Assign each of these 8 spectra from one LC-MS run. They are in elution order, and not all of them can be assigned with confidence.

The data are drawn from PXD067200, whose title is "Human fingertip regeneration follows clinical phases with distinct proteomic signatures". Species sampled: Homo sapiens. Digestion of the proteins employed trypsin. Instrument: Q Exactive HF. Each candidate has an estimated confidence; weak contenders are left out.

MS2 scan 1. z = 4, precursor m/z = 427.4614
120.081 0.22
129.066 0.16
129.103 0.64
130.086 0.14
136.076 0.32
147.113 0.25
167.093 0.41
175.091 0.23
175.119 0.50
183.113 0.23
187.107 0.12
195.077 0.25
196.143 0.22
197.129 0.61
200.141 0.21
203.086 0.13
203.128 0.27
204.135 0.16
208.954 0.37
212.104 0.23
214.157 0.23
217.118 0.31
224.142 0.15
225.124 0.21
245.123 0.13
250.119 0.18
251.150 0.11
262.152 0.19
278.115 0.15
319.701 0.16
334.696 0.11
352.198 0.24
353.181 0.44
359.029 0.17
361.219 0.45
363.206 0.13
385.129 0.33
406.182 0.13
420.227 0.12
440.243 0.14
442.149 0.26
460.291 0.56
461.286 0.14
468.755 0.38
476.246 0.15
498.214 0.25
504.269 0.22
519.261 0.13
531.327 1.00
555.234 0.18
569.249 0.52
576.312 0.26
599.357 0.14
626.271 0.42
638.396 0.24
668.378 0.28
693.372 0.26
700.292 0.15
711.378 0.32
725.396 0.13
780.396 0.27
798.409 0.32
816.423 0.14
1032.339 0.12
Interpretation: SC(cam)HLAMAPNH(cam)AVVSR
Est. probability: 0.70
Neutral mass: 1705.816 Da
Identified fragments:
120.081 0.22 ?
129.066 0.16 ?
129.103 0.64 ?
130.086 0.14 ?
136.076 0.32 ?
147.113 0.25 ?
167.093 0.41 ?
175.091 0.23 ?
175.119 0.50 y1
183.113 0.23 ?
187.107 0.12 ?
195.077 0.25 ?
196.143 0.22 ?
197.129 0.61 ?
200.141 0.21 ?
203.086 0.13 ?
203.128 0.27 ?
204.135 0.16 ?
208.954 0.37 ?
212.104 0.23 ?
214.157 0.23 ?
217.118 0.31 ?
224.142 0.15 ?
225.124 0.21 ?
245.123 0.13 y2-NH3
250.119 0.18 ?
251.150 0.11 ?
262.152 0.19 y2
278.115 0.15 ?
319.701 0.16 ?
334.696 0.11 ?
352.198 0.24 ?
353.181 0.44 ?
359.029 0.17 ?
361.219 0.45 y3
363.206 0.13 y6^2+
385.129 0.33 b3
406.182 0.13 PNH(cam) internal
420.227 0.12 y7^2+
440.243 0.14 ?
442.149 0.26 ?
460.291 0.56 y4
461.286 0.14 ?
468.755 0.38 y8^2+
476.246 0.15 ?
498.214 0.25 b4
504.269 0.22 y9^2+
519.261 0.13 ?
531.327 1.00 y5
555.234 0.18 ?
569.249 0.52 b5
576.312 0.26 ?
599.357 0.14 ?
626.271 0.42 ?
638.396 0.24 ?
668.378 0.28 ?
693.372 0.26 ?
700.292 0.15 b6
711.378 0.32 ?
725.396 0.13 y6
780.396 0.27 ?
798.409 0.32 ?
816.423 0.14 ?
1032.339 0.12 ?

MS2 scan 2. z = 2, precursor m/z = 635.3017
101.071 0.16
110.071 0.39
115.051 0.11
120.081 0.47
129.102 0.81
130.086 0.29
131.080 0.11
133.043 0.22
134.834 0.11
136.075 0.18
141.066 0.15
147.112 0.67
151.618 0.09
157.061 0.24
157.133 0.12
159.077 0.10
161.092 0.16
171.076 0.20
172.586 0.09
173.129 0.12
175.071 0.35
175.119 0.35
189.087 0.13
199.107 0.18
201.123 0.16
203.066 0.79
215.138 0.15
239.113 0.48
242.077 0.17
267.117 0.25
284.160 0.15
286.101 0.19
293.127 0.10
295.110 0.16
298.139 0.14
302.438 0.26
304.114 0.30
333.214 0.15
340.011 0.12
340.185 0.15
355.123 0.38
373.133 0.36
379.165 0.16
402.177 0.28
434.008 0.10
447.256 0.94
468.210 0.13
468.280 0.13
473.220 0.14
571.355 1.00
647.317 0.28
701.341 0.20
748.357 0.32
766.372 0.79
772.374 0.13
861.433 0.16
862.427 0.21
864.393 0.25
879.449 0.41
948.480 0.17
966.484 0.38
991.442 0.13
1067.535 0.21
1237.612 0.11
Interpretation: SDTSLTW(diox)NSVK
Est. probability: 0.90
Modifications: dioxidation on W7; Mass error: +0.3 ppm; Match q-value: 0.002; Neutral mass: 1268.589 Da
Identified fragments:
101.071 0.16 ?
110.071 0.39 ?
115.051 0.11 ?
120.081 0.47 ?
129.102 0.81 y1-H2O
130.086 0.29 y1-NH3
131.080 0.11 ?
133.043 0.22 ?
134.834 0.11 ?
136.075 0.18 ?
141.066 0.15 ?
147.112 0.67 y1
151.618 0.09 ?
157.061 0.24 ?
157.133 0.12 ?
159.077 0.10 ?
161.092 0.16 TS-CO internal
171.076 0.20 TS-H2O internal
172.586 0.09 ?
173.129 0.12 SL-CO internal
175.071 0.35 a2
175.119 0.35 ?
189.087 0.13 TS internal
199.107 0.18 ?
201.123 0.16 SL internal
203.066 0.79 b2
215.138 0.15 LT internal
239.113 0.48 ?
242.077 0.17 ?
267.117 0.25 ?
284.160 0.15 ?
286.101 0.19 b3-H2O
293.127 0.10 ?
295.110 0.16 ?
298.139 0.14 ?
302.438 0.26 ?
304.114 0.30 b3
333.214 0.15 y3
340.011 0.12 ?
340.185 0.15 ?
355.123 0.38 ?
373.133 0.36 b4-H2O
379.165 0.16 ?
402.177 0.28 ?
434.008 0.10 ?
447.256 0.94 y4
468.210 0.13 ?
468.280 0.13 ?
473.220 0.14 ?
571.355 1.00 ?
647.317 0.28 y5-H2O
701.341 0.20 ?
748.357 0.32 y6-H2O
766.372 0.79 y6
772.374 0.13 ?
861.433 0.16 y7-H2O
862.427 0.21 y7-NH3
864.393 0.25 ?
879.449 0.41 y7
948.480 0.17 y8-H2O
966.484 0.38 y8
991.442 0.13 ?
1067.535 0.21 y9
1237.612 0.11 ?

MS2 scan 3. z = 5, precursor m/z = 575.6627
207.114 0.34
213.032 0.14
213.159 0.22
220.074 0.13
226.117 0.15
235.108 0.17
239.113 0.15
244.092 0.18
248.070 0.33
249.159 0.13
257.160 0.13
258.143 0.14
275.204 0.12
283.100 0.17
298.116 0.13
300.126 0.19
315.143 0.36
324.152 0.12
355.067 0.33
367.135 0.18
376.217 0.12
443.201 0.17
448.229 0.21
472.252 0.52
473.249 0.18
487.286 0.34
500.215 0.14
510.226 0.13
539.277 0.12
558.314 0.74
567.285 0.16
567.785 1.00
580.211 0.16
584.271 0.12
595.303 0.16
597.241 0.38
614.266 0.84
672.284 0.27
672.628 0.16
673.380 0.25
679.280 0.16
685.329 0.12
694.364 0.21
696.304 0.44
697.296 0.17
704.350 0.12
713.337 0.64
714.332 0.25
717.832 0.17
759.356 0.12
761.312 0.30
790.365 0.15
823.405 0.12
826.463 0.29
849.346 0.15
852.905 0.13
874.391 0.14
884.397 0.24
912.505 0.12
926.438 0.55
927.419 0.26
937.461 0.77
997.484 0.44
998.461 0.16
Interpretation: WQQGNVFSC(cam)SVM(ox)HEALHNH(cam)YTQK
Est. probability: 0.10
Alternative assignments: WQQGNVFSC(cam)SVM(ox)HEALH(cam)NHYTQK, 0.10; WQQGNVFSC(cam)SVM(ox)H(cam)EALHNHYTQK, 0.10
Neutral mass: 2873.277 Da
Identified fragments, taking the likeliest candidate:
207.114 0.34 ?
213.032 0.14 ?
213.159 0.22 ?
220.074 0.13 ?
226.117 0.15 ?
235.108 0.17 ?
239.113 0.15 ?
244.092 0.18 ?
248.070 0.33 ?
249.159 0.13 ?
257.160 0.13 y2-H2O
258.143 0.14 y2-NH3
275.204 0.12 ?
283.100 0.17 ?
298.116 0.13 b2-NH3
300.126 0.19 QGN internal
315.143 0.36 b2
324.152 0.12 ?
355.067 0.33 ?
367.135 0.18 ?
376.217 0.12 y3
443.201 0.17 b3
448.229 0.21 ?
472.252 0.52 ?
473.249 0.18 ?
487.286 0.34 ?
500.215 0.14 ?
510.226 0.13 ?
539.277 0.12 y4
558.314 0.74 ?
567.285 0.16 ?
567.785 1.00 ?
580.211 0.16 ?
584.271 0.12 ?
595.303 0.16 ?
597.241 0.38 b5-NH3
614.266 0.84 b5
672.284 0.27 ?
672.628 0.16 ?
673.380 0.25 ?
679.280 0.16 ?
685.329 0.12 ?
694.364 0.21 ?
696.304 0.44 b6-NH3
697.296 0.17 ?
704.350 0.12 ?
713.337 0.64 b6
714.332 0.25 ?
717.832 0.17 ?
759.356 0.12 ?
761.312 0.30 ?
790.365 0.15 ?
823.405 0.12 ?
826.463 0.29 ?
849.346 0.15 ?
852.905 0.13 ?
874.391 0.14 ?
884.397 0.24 ?
912.505 0.12 ?
926.438 0.55 ?
927.419 0.26 ?
937.461 0.77 ?
997.484 0.44 ?
998.461 0.16 ?

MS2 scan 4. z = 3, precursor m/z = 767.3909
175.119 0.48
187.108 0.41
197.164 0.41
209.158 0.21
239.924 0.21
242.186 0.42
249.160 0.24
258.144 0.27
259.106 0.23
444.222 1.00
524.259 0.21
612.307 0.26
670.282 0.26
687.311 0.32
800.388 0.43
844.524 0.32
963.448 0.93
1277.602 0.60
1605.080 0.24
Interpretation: KLISVDTEHSNIYLQN(deam)GPDR
Est. probability: 0.90
Modifications: deamidation on N16; Mass error: +2.8 ppm; Neutral mass: 2299.151 Da
Identified fragments:
175.119 0.48 y1
187.108 0.41 SV internal
197.164 0.41 ?
209.158 0.21 ?
239.924 0.21 ?
242.186 0.42 b2
249.160 0.24 ?
258.144 0.27 ?
259.106 0.23 ?
444.222 1.00 y4
524.259 0.21 ?
612.307 0.26 ?
670.282 0.26 y6-NH3
687.311 0.32 y6
800.388 0.43 y7
844.524 0.32 ?
963.448 0.93 y8
1277.602 0.60 y11
1605.080 0.24 ?

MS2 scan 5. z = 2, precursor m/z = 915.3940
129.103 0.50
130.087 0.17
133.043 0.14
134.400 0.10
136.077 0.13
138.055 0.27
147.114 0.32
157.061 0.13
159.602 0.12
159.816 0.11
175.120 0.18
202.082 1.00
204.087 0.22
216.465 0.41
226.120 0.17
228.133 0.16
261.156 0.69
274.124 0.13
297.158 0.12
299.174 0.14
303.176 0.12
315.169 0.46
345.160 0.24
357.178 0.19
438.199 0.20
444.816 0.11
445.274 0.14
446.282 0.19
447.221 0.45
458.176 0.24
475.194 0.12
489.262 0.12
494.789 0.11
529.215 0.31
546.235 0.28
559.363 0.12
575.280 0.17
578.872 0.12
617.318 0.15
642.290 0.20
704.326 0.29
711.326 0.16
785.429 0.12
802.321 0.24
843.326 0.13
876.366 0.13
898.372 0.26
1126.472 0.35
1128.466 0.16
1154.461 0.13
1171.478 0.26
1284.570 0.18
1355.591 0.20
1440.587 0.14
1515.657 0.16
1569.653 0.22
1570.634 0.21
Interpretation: SNLC(cam)ALC(cam)IGDEQGENK and a sodium ion in place of a proton (+21.982 Da), position not fixed by the fragments
Est. probability: 0.90
Neutral mass: 1828.773 Da
Identified fragments:
129.103 0.50 y1-H2O
130.087 0.17 y1-NH3
133.043 0.14 imm(C(cam))
134.400 0.10 ?
136.077 0.13 ?
138.055 0.27 ?
147.114 0.32 y1
157.061 0.13 ?
159.602 0.12 ?
159.816 0.11 ?
175.120 0.18 ?
202.082 1.00 b2
204.087 0.22 ?
216.465 0.41 ?
226.120 0.17 ?
228.133 0.16 NL internal
261.156 0.69 y2
274.124 0.13 LC(cam) internal
297.158 0.12 b3-H2O
299.174 0.14 ?
303.176 0.12 ?
315.169 0.46 b3
345.160 0.24 LC(cam)A internal
357.178 0.19 ?
438.199 0.20 ?
444.816 0.11 ?
445.274 0.14 ?
446.282 0.19 ?
447.221 0.45 y4
458.176 0.24 b4-NH3
475.194 0.12 b4
489.262 0.12 ?
494.789 0.11 ?
529.215 0.31 b5-NH3
546.235 0.28 b5
559.363 0.12 ?
575.280 0.17 y5
578.872 0.12 ?
617.318 0.15 ?
642.290 0.20 b6-NH3
704.326 0.29 y6
711.326 0.16 ?
785.429 0.12 ?
802.321 0.24 b7-NH3
843.326 0.13 ?
876.366 0.13 ?
898.372 0.26 ?
1126.472 0.35 b10
1128.466 0.16 ?
1154.461 0.13 y10-NH3
1171.478 0.26 y10
1284.570 0.18 y11
1355.591 0.20 y12
1440.587 0.14 b13
1515.657 0.16 ?
1569.653 0.22 b14
1570.634 0.21 ?

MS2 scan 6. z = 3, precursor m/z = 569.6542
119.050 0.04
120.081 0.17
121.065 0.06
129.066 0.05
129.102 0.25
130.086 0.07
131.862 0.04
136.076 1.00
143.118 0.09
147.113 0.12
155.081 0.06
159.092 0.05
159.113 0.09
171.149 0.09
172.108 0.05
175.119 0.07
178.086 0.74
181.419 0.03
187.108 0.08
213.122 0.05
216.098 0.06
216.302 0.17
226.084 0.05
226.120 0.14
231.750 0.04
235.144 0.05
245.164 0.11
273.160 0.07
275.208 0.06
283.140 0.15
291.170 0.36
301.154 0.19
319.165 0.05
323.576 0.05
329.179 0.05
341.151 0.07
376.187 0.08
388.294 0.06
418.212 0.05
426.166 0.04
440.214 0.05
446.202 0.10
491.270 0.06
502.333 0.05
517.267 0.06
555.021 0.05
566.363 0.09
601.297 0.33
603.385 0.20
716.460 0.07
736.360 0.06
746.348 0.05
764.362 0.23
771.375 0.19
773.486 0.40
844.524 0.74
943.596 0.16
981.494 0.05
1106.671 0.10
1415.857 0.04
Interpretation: (ac)-YLGPQYVAGITNLKK
Est. probability: 0.90
Modifications: acetylation on the N-terminus; Mass error: +0.3 ppm; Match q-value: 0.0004; Neutral mass: 1705.941 Da
Identified fragments:
119.050 0.04 ?
120.081 0.17 ?
121.065 0.06 ?
129.066 0.05 AG internal
129.102 0.25 y1-H2O
130.086 0.07 y1-NH3
131.862 0.04 ?
136.076 1.00 imm(Y)
143.118 0.09 ?
147.113 0.12 y1
155.081 0.06 GP internal
159.092 0.05 ?
159.113 0.09 ?
171.149 0.09 ?
172.108 0.05 ?
175.119 0.07 ?
178.086 0.74 a1
181.419 0.03 ?
187.108 0.08 ?
213.122 0.05 ?
216.098 0.06 TN internal
216.302 0.17 ?
226.084 0.05 ?
226.120 0.14 PQ internal
231.750 0.04 ?
235.144 0.05 ?
245.164 0.11 ?
273.160 0.07 ?
275.208 0.06 y2
283.140 0.15 GPQ internal
291.170 0.36 a2
301.154 0.19 b2-H2O
319.165 0.05 b2
323.576 0.05 ?
329.179 0.05 ITN internal
341.151 0.07 ?
376.187 0.08 b3
388.294 0.06 y3
418.212 0.05 ?
426.166 0.04 ?
440.214 0.05 ?
446.202 0.10 GPQY internal
491.270 0.06 ?
502.333 0.05 y4
517.267 0.06 ?
555.021 0.05 ?
566.363 0.09 ?
601.297 0.33 b5
603.385 0.20 y5
716.460 0.07 y6
736.360 0.06 ?
746.348 0.05 b6-H2O
764.362 0.23 b6
771.375 0.19 ?
773.486 0.40 y7
844.524 0.74 y8
943.596 0.16 y9
981.494 0.05 ?
1106.671 0.10 y10
1415.857 0.04 ?

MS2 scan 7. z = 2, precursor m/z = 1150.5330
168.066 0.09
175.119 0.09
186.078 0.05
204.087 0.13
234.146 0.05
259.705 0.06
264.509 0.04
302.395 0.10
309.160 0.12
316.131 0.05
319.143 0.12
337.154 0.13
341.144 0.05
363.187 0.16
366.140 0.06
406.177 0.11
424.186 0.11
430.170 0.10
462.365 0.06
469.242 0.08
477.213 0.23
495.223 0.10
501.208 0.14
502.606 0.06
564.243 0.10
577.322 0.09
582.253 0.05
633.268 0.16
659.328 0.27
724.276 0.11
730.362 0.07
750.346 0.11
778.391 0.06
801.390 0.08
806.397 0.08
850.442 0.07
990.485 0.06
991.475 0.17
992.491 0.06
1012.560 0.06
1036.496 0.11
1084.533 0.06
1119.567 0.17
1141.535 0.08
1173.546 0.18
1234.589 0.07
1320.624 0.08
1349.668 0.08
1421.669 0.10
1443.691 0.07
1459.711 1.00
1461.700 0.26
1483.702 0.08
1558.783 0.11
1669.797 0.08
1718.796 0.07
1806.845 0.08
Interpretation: (ac)-FFSASC(cam)VPGADKGQFPNLC(cam)R
Est. probability: 0.85
Modifications: acetylation on the N-terminus, carbamidomethylation on C6 and carbamidomethylation on C19; Mass error: +0.0 ppm; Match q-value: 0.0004; Neutral mass: 2299.051 Da
Identified fragments:
168.066 0.09 ?
175.119 0.09 y1
186.078 0.05 ?
204.087 0.13 ?
234.146 0.05 ?
259.705 0.06 ?
264.509 0.04 ?
302.395 0.10 ?
309.160 0.12 a2
316.131 0.05 ?
319.143 0.12 b2-H2O
337.154 0.13 b2
341.144 0.05 PGAD internal
363.187 0.16 ?
366.140 0.06 ?
406.177 0.11 b3-H2O
424.186 0.11 b3
430.170 0.10 ?
462.365 0.06 ?
469.242 0.08 PGADK internal
477.213 0.23 b4-H2O
495.223 0.10 b4
501.208 0.14 ?
502.606 0.06 ?
564.243 0.10 b5-H2O
577.322 0.09 ?
582.253 0.05 b5
633.268 0.16 ?
659.328 0.27 y5
724.276 0.11 b6-H2O
730.362 0.07 y13^2+
750.346 0.11 ?
778.391 0.06 ?
801.390 0.08 ?
806.397 0.08 y6
850.442 0.07 ?
990.485 0.06 ?
991.475 0.17 y8
992.491 0.06 ?
1012.560 0.06 ?
1036.496 0.11 ?
1084.533 0.06 ?
1119.567 0.17 y9
1141.535 0.08 parent-H2O^2+
1173.546 0.18 ?
1234.589 0.07 y10
1320.624 0.08 ?
1349.668 0.08 ?
1421.669 0.10 ?
1443.691 0.07 ?
1459.711 1.00 y13
1461.700 0.26 ?
1483.702 0.08 ?
1558.783 0.11 y14
1669.797 0.08 ?
1718.796 0.07 y15
1806.845 0.08 ?

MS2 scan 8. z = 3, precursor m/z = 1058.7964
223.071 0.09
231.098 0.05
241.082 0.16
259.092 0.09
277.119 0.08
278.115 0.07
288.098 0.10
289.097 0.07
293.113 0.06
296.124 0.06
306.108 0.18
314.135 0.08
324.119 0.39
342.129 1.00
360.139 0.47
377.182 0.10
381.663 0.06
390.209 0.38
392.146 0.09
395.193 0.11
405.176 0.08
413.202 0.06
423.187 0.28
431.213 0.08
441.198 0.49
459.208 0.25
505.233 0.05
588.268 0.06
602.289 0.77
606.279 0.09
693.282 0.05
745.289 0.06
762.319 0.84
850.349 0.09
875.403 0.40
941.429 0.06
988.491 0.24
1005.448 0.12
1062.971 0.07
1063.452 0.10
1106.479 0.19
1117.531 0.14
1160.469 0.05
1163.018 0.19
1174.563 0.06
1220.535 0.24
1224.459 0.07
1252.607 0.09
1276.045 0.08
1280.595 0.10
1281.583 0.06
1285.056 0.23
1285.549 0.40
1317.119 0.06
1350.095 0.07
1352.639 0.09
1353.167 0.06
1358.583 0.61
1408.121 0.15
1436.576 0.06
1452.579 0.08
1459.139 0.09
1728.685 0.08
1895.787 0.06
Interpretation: (ac)-ESTVFEDLSDEAERDEYELLC(cam)PDNTR
Est. probability: 0.90
Modifications: acetylation on the N-terminus and carbamidomethylation on C21; Mass error: +1.7 ppm; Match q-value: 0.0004; Neutral mass: 3173.367 Da
Identified fragments:
223.071 0.09 ?
231.098 0.05 a2
241.082 0.16 b2-H2O
259.092 0.09 b2
277.119 0.08 FE internal
278.115 0.07 ?
288.098 0.10 ?
289.097 0.07 ?
293.113 0.06 EY internal
296.124 0.06 ?
306.108 0.18 ?
314.135 0.08 ?
324.119 0.39 ?
342.129 1.00 b3-H2O
360.139 0.47 b3
377.182 0.10 ?
381.663 0.06 y6^2+
390.209 0.38 y3
392.146 0.09 FED internal
395.193 0.11 ?
405.176 0.08 ?
413.202 0.06 ?
423.187 0.28 ?
431.213 0.08 a4
441.198 0.49 b4-H2O
459.208 0.25 b4
505.233 0.05 y4
588.268 0.06 b5-H2O
602.289 0.77 y5
606.279 0.09 b5
693.282 0.05 ?
745.289 0.06 y6-NH3
762.319 0.84 y6
850.349 0.09 b7
875.403 0.40 y7
941.429 0.06 ?
988.491 0.24 y8
1005.448 0.12 y16^2+
1062.971 0.07 y17^2+
1063.452 0.10 ?
1106.479 0.19 y18^2+
1117.531 0.14 y9
1160.469 0.05 ?
1163.018 0.19 y19^2+
1174.563 0.06 ?
1220.535 0.24 y20^2+
1224.459 0.07 ?
1252.607 0.09 ?
1276.045 0.08 y21-H2O^2+
1280.595 0.10 y10
1281.583 0.06 ?
1285.056 0.23 y21^2+
1285.549 0.40 y21^2+ 13C
1317.119 0.06 ?
1350.095 0.07 ?
1352.639 0.09 ?
1353.167 0.06 ?
1358.583 0.61 y22^2+
1408.121 0.15 y23^2+
1436.576 0.06 ?
1452.579 0.08 ?
1459.139 0.09 ?
1728.685 0.08 ?
1895.787 0.06 ?